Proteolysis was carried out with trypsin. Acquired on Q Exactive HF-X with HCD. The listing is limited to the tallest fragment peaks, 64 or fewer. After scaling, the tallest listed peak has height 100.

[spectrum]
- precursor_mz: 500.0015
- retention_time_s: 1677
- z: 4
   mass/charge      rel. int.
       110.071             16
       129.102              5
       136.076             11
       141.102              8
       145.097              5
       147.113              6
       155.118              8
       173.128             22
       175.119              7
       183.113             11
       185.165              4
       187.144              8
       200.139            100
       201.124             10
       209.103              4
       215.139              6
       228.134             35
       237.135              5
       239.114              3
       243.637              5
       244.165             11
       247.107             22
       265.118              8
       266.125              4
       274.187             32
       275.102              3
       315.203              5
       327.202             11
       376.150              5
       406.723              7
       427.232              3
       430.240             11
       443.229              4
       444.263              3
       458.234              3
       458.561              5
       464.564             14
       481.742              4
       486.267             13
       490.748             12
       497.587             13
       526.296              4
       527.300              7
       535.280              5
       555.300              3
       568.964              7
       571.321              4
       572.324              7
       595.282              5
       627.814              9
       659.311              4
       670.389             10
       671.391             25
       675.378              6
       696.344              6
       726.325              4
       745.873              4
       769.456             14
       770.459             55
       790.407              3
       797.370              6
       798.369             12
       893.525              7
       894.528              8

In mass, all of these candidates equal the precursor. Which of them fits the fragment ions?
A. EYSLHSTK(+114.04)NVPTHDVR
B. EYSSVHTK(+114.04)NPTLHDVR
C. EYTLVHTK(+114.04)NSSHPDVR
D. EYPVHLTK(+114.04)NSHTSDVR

C.

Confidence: confident
Assigned peaks: 175.119 y1, 274.187 y2, 486.267 y4, 243.637 y4 2+, 627.814 y10 2+, 696.344 y11 2+, 464.564 y11 3+, 745.873 y12 2+, 497.587 y12 3+, 535.280 y13 3+, 568.964 y14 3+, 275.102 b2-H2O, 376.150 b3-H2O, 265.118 a2, 458.234 int TK(+114.04)N, 110.071 Imm-H, 136.076 Imm-Y